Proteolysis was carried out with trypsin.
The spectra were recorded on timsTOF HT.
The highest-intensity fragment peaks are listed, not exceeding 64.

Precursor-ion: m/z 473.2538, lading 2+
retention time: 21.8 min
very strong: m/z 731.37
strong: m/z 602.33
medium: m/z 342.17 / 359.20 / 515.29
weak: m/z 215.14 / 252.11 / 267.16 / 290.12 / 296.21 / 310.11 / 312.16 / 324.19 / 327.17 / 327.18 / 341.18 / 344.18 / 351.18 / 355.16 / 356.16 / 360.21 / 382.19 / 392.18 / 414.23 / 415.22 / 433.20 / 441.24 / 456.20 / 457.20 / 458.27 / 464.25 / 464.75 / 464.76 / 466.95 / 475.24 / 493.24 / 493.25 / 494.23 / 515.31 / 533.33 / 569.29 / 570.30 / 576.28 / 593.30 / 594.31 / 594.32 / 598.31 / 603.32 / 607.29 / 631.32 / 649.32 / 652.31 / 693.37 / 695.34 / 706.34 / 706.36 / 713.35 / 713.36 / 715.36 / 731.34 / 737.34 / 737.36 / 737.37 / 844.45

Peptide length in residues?
9 residues in total.

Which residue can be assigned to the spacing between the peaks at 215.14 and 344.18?
The two peaks differ by 129.04; this matches glutamate (E), residue mass 129.04.

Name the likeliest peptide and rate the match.
TLESGVPSR (firm)

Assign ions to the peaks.
215.14 is b2 | 341.18 is internal SGVP | 342.17 is y3-17 | 344.18 is b3 | 359.20 is y3 | 441.24 is y4-17 | 458.27 is y4 | 464.25 is precursor-18^2 | 515.29 is y5 | 569.29 is b6-18 | 602.33 is y6 | 713.36 is y7-18 | 731.37 is y7 | 844.45 is y8